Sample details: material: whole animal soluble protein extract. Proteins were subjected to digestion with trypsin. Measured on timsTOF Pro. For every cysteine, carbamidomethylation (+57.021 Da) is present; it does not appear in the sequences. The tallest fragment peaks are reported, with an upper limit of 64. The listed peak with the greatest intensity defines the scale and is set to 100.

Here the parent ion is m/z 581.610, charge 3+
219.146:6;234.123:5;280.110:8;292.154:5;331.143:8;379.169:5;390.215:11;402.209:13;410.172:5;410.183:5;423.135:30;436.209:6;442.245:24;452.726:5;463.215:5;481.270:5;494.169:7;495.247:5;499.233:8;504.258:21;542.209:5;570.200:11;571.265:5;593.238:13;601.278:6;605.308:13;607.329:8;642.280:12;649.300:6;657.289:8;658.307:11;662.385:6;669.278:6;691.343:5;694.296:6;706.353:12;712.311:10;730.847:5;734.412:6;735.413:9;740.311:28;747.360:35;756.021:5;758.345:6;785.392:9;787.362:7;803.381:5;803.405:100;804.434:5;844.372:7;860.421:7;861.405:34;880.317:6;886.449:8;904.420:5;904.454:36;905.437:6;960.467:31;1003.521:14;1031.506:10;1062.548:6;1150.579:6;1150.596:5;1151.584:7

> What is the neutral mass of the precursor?
Mass (neutral) 1741.808 Da, computed as (m/z − 1.00728) × 3.

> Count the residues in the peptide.
It has 15 residues.

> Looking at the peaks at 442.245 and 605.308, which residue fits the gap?
The peaks are 163.063 apart, matching tyrosine (Y) with residue mass 163.063.

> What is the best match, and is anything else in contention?
VACFDFVTPTYHGTK (prob. 99%)

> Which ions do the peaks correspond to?
- 331.143: b3
- 402.209: y7++
- 410.172: int(FDF)
- 423.135: int(CFD)
- 442.245: y4
- 452.726: y8++
- 494.169: int(ACFD)
- 499.233: int(PTYH)
- 570.200: int(CFDF)
- 593.238: b5
- 605.308: y5
- 706.353: y6
- 712.311: a6
- 740.311: b6
- 785.392: y7-H2O
- 803.405: y7
- 886.449: y8-H2O
- 904.454: y8
- 1003.521: y9
- 1150.596: y10

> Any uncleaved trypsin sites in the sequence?
No missed cleavages.

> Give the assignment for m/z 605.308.
The signal at m/z 605.308 corresponds to y5, namely the last 5 residues (YHGTK), charge 1+.